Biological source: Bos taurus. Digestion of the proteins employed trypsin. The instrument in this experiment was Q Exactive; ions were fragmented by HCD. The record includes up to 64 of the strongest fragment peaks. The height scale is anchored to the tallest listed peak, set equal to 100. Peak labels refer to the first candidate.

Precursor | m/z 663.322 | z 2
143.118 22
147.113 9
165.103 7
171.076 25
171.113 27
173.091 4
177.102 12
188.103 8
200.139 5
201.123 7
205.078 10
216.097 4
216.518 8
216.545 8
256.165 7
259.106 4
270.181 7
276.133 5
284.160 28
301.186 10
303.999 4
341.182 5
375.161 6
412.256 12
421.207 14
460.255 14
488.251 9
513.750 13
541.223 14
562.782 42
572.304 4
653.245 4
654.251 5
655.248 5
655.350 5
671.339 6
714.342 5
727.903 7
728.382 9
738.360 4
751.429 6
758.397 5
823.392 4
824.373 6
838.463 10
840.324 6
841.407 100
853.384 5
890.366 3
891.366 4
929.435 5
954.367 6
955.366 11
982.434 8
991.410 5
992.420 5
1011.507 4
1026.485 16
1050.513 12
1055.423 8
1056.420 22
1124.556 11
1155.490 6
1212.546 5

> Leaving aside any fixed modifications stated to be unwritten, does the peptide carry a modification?
No, nothing to report.

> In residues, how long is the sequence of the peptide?
Residue count: 11.

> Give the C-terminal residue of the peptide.
Lysine, i.e. K.

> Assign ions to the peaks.
ion	m/z
y1+	147.11
y5+	714.34
y7+	929.44
y8+	1026.49
y8++	513.75
y10+	1212.55
b2+	171.11
a2+	143.12

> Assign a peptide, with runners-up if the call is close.
IGEPSQYFQEK
Est. probability: 99%
Also possible: none

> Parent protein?
Ribonuclease L (RNASEL, A5H027), residues 681 to 691.

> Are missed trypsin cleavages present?
There are none.